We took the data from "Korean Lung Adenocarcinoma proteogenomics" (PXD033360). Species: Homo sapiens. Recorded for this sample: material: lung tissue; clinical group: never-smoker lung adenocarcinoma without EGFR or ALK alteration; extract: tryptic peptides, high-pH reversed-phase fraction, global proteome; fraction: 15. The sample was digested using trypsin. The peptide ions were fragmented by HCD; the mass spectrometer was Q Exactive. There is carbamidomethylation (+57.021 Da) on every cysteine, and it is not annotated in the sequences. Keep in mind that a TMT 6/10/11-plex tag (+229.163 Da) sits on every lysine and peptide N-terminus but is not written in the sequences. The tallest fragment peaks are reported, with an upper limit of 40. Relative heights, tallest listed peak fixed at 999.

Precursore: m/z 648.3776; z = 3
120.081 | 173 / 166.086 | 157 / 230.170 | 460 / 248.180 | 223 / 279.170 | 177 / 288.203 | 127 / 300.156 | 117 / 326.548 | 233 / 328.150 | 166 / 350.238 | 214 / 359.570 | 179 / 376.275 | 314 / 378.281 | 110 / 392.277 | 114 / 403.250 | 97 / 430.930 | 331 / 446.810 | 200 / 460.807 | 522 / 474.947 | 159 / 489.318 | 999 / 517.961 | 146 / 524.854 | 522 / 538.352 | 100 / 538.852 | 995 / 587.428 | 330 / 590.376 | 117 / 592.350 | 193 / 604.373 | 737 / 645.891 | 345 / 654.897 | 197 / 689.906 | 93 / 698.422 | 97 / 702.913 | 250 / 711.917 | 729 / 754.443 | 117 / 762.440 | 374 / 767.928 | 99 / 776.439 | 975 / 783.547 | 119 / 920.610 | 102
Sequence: KPVHGVMTNEIIF (confidence 99%)
PTMs: only the fixed ones
Theoretical neutral mass: 1942.1116 Da
Error: -0.3 ppm
Share of listed intensity explained: 64%
Protein match: Mucin-5AC (MUC5AC, P98088)
Residues: 4993-5005
Protein's organism: Homo sapiens
Cleavage: one end was not made by the enzyme
Residues whose order the peaks leave open: P2-V3
Peak labels: 120.081 is imm F | 166.086 is y1+ | 230.170 is cleaved tag | 279.170 is y2+ | 392.277 is b3++ | 460.807 is b4++ | 489.318 is b5++ | 538.852 is b6++ | 587.428 is b1+ | 604.373 is b7++ | 645.891 is b8-H2O++ | 654.897 is b8++ | 702.913 is b9-H2O++ | 711.917 is b9++ | 767.928 is b10-NH3++ | 776.439 is b10++ | 783.547 is b3+ | 920.610 is b4+